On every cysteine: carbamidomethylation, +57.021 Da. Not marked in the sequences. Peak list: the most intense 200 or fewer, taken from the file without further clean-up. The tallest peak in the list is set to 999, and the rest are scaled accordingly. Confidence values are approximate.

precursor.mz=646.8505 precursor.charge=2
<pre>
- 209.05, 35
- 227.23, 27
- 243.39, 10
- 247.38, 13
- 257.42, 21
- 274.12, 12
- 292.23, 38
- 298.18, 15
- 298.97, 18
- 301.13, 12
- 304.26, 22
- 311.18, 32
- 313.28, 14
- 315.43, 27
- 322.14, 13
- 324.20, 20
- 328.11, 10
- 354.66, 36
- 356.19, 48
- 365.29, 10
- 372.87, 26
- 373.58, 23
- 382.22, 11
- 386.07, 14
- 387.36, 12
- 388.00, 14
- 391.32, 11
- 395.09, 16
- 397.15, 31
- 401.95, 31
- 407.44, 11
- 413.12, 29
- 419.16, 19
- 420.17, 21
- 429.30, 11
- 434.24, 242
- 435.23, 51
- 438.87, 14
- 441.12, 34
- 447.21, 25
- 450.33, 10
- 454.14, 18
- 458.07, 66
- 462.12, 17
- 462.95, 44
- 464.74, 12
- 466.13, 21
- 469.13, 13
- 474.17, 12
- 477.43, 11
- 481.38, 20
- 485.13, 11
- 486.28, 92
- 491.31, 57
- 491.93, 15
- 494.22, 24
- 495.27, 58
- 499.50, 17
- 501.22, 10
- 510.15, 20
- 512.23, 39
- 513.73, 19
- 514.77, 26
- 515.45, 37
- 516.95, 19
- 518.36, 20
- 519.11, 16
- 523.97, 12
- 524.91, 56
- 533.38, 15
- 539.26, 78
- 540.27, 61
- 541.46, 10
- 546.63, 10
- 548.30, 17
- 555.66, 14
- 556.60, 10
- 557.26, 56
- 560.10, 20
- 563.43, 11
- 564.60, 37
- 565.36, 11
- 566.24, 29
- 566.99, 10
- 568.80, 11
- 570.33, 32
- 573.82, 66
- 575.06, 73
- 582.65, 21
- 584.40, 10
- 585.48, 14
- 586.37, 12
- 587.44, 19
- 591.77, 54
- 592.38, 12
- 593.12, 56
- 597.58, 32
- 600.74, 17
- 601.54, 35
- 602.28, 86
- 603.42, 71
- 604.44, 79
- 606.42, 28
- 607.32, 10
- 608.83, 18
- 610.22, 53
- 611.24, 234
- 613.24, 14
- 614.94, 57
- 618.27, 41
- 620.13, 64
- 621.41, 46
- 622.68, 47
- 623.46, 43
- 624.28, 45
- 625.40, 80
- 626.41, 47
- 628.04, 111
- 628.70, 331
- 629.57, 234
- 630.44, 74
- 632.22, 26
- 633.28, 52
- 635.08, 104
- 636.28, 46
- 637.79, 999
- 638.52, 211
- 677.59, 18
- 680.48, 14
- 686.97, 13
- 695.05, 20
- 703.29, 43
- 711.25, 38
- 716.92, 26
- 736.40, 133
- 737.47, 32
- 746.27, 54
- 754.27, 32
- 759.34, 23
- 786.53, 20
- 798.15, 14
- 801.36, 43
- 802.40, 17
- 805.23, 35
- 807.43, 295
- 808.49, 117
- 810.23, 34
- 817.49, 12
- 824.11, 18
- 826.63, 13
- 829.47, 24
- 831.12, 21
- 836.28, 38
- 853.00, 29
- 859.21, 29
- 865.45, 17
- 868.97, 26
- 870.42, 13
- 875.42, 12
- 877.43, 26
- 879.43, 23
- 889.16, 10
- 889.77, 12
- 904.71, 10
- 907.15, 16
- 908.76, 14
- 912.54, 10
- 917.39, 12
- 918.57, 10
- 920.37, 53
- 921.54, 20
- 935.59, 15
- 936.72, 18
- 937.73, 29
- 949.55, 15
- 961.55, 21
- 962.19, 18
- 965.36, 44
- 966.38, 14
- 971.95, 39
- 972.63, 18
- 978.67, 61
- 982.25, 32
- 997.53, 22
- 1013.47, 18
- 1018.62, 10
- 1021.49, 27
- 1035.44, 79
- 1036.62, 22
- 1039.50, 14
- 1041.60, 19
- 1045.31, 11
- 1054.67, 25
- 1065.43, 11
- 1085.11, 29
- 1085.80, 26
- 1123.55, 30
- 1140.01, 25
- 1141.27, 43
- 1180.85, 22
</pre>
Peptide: CPDIAIQLAGTK[Label:13C(6)]
Estimated confidence: 99%
Calculated mass: 1291.6902 Da
Precursor error: -2.9 ppm
Explained intensity: 24%
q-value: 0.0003
Neutral mass: 1291.686 Da
Residues whose order the peaks leave open: C1-I4, I6-Q7, L8-A9, G10-K12
Identified fragments: 311.18 y3 | 486.28 b4 | 495.27 y5 | 539.26 b5-H2O | 557.26 b5 | 637.79 precursor-H2O++ | 736.40 y7 | 737.47 y7 iso1 | 807.43 y8 | 808.49 y8 iso1 | 1021.49 b10-H2O | 1123.55 b11-NH3

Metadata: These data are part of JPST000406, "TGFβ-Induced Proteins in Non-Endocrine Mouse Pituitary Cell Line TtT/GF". Organism(s): Mus musculus. Sample details: strain: TtT/GF; material: cultured cells; silac mix: vehicle (light) and TGFβ (heavy); fraction: fraction 7. Peptides were generated by digestion with trypsin. These spectra were measured on LTQ Orbitrap. Fragment masses are of low resolution, good to about 0.5 m/z.